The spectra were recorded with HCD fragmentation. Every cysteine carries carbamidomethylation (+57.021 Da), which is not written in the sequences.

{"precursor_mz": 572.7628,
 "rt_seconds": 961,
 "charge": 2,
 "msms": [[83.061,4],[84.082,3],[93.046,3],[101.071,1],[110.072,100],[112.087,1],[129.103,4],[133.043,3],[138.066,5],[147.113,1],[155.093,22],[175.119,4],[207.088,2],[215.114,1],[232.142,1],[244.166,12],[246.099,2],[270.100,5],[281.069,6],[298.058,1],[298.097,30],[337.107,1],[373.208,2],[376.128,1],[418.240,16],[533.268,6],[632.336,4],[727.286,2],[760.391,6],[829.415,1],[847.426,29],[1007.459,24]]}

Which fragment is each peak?
232.142  y(2)
418.240  y(4)
533.268  y(5)
632.336  y(6)
760.391  y(7)
847.426  y(8)
1007.459  y(9)
298.097  b(2)
727.286  b(6)
215.114  y(2)-NH3
829.415  y(8)-H2O
270.100  a(2)
376.128  int CSQ
101.071  immonium Q
110.072  immonium H
112.087  immonium R-NH3
133.043  immonium C(cam)

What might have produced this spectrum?
1. HCSQVDSVRG | very high

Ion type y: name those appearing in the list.
y2, y4, y5, y6, y7, y8 and y9.